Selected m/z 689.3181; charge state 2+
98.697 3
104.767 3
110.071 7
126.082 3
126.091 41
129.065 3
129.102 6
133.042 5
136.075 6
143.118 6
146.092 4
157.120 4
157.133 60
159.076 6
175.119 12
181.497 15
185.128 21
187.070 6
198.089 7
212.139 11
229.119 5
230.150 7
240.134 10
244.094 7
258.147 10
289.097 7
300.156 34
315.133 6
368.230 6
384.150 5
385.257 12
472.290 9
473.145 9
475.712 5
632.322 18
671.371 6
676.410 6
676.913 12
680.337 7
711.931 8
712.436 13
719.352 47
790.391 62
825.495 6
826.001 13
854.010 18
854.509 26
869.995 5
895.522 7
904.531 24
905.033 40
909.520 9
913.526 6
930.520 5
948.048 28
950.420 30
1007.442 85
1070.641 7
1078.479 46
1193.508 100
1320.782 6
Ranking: {"AIDAGC(cam)ASC(cam)SPLR": "99%"}
Monoisotopic mass: 1376.6177 Da | Matched intensity: 59% | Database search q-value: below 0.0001 | Protein: Phosphodiesterase (TGME49_293000, A0A125YIU9) | Location: 874-886 | Species: Toxoplasma gondii
Ions assigned:
y1 +R: 175.119
y3 +PL: 385.257
y4 +S: 472.290
y5 +C(cam): 632.322
y6 +S: 719.352
y7 +A: 790.391
y8 +C(cam): 950.420
y8^2: 475.712
y9 +G: 1007.442
y10 +A: 1078.479
y11 +D: 1193.508
b2 +AI: 185.128
b3 +D: 300.156
y3-NH3: 368.230
a2: 157.133
int AG: 129.065
int AS: 159.076
int DA: 187.070
int ID: 229.119
int DAG: 244.094
int AGC(cam): 289.097
Imm-C(cam): 133.042

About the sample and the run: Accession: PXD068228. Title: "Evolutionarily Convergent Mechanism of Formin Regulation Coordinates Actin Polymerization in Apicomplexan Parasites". Biological source: Toxoplasma gondii ME49. Conditions of this sample: strain: ME49; extract: in-gel tryptic digest. The peptides come from proteins digested with trypsin. Spectra were acquired on Orbitrap Eclipse.